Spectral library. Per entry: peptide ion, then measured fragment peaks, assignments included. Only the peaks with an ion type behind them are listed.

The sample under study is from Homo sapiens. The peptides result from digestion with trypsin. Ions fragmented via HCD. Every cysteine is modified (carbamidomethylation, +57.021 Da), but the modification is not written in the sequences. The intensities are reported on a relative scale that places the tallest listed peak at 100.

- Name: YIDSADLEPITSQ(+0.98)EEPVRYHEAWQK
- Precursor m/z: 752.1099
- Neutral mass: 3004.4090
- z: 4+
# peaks
1050.0154 (100) <y17(2+)>; 136.0747 (77) <Imm-Y>; 249.1581 (70) <a2>; 944.9476 (59) <y15(2+)>; 183.1478 (30) <int PI-CO>; 894.4239 (26) <y14(2+)>; 389.1277 (19) <int DSAD>; 277.1527 (15) <b2>
700.3462 (15) <y17(3+)>; 665.2726 (15) <b6>; 1114.5360 (14) <y18(2+)>; 1001.4885 (14) <y16(2+)>; 274.1014 (11) <int DSA>; 211.1427 (11) <int PI>; 1041.5052 (9) <y17-NH3(2+)>; 461.2468 (9) <y3>
786.8781 (9) <y12(2+)+i>; 532.2841 (9) <y4>; 1105.5299 (8) <y18-H2O(2+)>; 129.1013 (8) <y1-H2O>; 312.1896 (8) <int PIT>; 392.1789 (7) <b3>; 786.3744 (7) <y12(2+)>; 907.3985 (7) <b8>
159.0905 (7) <Imm-W>; 850.9094 (6) <y13(2+)>; 1314.6686 (6) <y10+i>; 935.9395 (6) <y15-H2O(2+)>; 657.3353 (6) <y10(2+)>; 1313.6691 (6) <y10>; 1228.5890 (6) <y20(2+)>
Confidence: 85%

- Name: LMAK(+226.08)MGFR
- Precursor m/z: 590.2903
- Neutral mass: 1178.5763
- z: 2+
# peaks
935.4523 (100) <y6>; 217.1354 (44) <a2>; 510.2455 (39) <y4>; 1066.4921 (31) <y7>; 864.4164 (29) <y5>; 120.0799 (24) <Imm-F>; 379.2068 (23) <y3>; 175.1177 (18) <y1>
245.1301 (14) <b2>; 557.2576 (11) <int MAK(+226.08)>; 432.7127 (8) <y5(2+)>; 468.2310 (6) <y6(2+)>
Confidence: 90%

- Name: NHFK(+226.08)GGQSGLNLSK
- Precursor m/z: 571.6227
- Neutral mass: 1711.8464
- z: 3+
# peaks
129.1023 (100) <y1-H2O>; 147.1128 (46) <y1>; 110.0712 (42) <Imm-H>; 120.0808 (31) <Imm-F>; 718.4102 (29) <y7>; 252.1094 (19) <b2>; 631.3774 (17) <y6>; 434.1997 (16) <b6(2+)>
377.1790 (13) <b4(2+)>; 753.3494 (12) <b4>; 399.1776 (12) <b3>; 461.2721 (10) <y4>; 867.3927 (10) <b6>
Confidence: 90%